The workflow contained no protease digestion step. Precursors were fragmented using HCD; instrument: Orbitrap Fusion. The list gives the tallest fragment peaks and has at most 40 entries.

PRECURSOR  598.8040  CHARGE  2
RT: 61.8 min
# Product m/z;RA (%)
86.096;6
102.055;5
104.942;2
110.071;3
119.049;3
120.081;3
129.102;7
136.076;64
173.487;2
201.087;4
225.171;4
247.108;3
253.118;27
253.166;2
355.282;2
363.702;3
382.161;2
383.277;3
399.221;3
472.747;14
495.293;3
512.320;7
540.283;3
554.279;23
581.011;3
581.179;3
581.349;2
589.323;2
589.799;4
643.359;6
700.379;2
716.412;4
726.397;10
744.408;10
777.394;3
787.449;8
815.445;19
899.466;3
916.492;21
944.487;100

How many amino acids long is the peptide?
A total of 10 residues.

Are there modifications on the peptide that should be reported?
No, nothing to report.

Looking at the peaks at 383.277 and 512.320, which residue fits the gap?
The residue mass of glutamate (E) is 129.043, which matches the gap of 129.043.

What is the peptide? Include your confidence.
* RLIEMTAEYA - 99%

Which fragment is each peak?
86.10 = imm L/I | 102.06 = imm E | 136.08 = imm Y | 201.09 = int(AE) | 253.12 = y2 | 253.17 = b2-NH3 | 355.28 = a3 | 363.70 = b6-H2O++ | 382.16 = y3 | 383.28 = b3 | 399.22 = b7-H2O++ | 472.75 = b8++ | 495.29 = b4-NH3 | 512.32 = b4 | 554.28 = b9++ | 589.80 = parent-H2O++ | 643.36 = b5 | 716.41 = a6 | 726.40 = b6-H2O | 744.41 = b6 | 787.45 = a7 | 815.45 = b7 | 916.49 = a8 | 944.49 = b8

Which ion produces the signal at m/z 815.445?
That peak, m/z 815.445, is b7: the first 7 residues (RLIEMTA), charge 1+.

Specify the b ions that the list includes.
b3, b4, b5, b6, b7, b8 and b9.